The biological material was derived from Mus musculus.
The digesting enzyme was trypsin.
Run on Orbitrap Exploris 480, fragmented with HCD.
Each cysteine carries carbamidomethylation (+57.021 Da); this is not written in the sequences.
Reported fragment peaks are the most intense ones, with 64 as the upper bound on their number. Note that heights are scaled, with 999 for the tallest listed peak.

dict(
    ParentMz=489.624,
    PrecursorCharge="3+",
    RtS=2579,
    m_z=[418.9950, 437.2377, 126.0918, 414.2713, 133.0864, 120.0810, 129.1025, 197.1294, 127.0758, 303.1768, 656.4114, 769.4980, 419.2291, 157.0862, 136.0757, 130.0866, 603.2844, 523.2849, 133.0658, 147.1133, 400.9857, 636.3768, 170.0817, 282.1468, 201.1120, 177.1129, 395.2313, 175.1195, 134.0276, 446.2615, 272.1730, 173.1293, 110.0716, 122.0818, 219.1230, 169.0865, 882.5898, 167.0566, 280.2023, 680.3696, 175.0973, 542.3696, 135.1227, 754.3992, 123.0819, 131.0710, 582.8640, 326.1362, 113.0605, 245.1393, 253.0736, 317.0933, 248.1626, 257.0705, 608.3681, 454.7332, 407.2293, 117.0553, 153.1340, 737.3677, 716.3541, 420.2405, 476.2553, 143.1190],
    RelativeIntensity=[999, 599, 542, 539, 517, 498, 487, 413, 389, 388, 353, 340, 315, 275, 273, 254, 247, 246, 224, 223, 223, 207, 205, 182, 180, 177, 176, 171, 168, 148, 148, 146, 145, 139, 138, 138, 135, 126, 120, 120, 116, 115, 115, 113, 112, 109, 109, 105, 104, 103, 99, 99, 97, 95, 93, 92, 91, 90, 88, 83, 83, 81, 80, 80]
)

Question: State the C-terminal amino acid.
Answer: K, lysine.

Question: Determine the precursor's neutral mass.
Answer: The calculation (m/z − 1.00728) × 3 returns 1465.850 Da.

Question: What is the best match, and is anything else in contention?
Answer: QLEK[Malonyl]ILNKPGLK
Estimated confidence: 99%

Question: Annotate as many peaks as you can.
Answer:
- 414.27: y4
- 129.10: y1-18
- 656.41: y6
- 769.50: y7
- 130.09: y1-17
- 147.11: y1
- 882.59: y8
- 680.37: b5-18
- 542.37: y5

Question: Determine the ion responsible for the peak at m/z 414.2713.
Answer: m/z 414.2713 is y4: the last 4 residues (PGLK), charge 1+.

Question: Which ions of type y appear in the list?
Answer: y1, y4, y5, y6, y7 and y8.

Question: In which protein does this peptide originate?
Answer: Aldo-keto reductase family 1, member C19 (Akr1c19, G3X9Y6), residues 172 to 183.

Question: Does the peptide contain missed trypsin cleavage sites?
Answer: There are none.